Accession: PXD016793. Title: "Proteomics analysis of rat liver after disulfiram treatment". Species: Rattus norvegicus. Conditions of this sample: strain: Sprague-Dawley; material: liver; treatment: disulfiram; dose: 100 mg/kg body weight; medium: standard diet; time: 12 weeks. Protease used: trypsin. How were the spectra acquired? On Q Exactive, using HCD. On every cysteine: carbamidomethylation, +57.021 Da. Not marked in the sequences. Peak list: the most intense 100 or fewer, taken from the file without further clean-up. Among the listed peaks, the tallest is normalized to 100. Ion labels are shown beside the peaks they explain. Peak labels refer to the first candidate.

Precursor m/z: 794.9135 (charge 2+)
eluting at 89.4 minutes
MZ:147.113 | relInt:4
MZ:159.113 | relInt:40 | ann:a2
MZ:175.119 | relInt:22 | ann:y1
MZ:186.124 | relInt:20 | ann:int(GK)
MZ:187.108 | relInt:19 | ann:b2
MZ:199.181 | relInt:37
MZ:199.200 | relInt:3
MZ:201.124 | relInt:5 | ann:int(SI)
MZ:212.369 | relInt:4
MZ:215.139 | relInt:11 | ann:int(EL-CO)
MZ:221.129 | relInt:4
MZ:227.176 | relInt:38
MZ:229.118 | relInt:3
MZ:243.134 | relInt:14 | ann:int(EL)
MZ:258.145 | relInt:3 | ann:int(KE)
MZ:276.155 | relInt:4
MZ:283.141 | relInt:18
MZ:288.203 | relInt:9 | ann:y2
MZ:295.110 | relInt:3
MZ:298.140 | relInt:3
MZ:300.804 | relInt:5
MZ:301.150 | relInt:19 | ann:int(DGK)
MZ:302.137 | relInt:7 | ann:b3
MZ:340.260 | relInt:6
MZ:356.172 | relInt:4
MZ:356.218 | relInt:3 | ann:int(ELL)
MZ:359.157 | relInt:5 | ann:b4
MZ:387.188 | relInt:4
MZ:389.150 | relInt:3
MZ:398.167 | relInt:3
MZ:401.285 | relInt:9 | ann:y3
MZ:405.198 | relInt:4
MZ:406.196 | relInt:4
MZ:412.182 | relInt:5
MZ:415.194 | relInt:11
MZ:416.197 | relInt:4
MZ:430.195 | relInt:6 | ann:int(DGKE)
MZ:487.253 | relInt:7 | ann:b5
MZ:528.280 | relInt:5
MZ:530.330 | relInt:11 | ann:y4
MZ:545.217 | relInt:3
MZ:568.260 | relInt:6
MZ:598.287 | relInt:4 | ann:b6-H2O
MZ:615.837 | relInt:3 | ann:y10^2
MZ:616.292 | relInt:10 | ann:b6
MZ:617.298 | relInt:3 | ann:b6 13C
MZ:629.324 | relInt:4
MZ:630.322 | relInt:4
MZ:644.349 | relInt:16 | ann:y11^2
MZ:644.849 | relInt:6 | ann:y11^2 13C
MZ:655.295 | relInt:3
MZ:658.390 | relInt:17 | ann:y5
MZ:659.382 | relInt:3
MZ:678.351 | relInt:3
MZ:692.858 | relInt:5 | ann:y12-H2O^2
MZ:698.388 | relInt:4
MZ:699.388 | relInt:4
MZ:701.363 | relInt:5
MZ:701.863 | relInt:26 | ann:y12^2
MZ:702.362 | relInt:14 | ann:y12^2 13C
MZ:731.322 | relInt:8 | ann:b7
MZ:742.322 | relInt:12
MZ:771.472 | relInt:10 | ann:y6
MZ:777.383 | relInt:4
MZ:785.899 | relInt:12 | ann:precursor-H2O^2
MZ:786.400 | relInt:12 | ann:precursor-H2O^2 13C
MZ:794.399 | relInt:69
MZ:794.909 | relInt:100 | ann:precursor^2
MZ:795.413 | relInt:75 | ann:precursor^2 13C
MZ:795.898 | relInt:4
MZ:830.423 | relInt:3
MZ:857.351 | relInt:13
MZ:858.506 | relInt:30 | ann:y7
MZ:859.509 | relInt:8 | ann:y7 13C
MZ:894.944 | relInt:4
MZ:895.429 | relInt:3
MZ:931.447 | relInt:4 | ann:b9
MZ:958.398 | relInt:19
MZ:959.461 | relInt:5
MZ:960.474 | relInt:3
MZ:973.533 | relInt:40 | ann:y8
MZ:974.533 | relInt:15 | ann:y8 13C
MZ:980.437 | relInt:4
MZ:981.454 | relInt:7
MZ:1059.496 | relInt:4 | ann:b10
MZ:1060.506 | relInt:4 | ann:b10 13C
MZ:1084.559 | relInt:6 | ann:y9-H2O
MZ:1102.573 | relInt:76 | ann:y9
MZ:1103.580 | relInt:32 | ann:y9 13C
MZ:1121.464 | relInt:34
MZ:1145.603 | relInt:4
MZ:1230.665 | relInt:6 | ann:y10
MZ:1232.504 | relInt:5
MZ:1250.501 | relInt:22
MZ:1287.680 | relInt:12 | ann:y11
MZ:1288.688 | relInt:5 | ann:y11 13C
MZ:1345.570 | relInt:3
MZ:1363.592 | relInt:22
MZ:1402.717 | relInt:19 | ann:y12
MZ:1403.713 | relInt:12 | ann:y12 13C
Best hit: SVDGKEDSIQELLR - secure
Mods: none | Elemental formula: C66H113N19O26 | Monoisotopic mass: 1587.8104 Da | Share of listed intensity explained: 64% | Backbone bonds with an ion: 12 of 13
Further peaks fit a co-eluting peptide: LLLEYTDSSYEEK, charge 2, m/z 795.38; its peaks: 147.113 [y1], 227.176 [b2], 276.155 [y2], 340.260 [b3], 405.198 [y3], 568.260 [y4], 655.295 [y5], 742.322 [y6], 857.351 [y7], 958.398 [y8], 1121.464 [y9], 1250.501 [y10], 1363.592 [y11]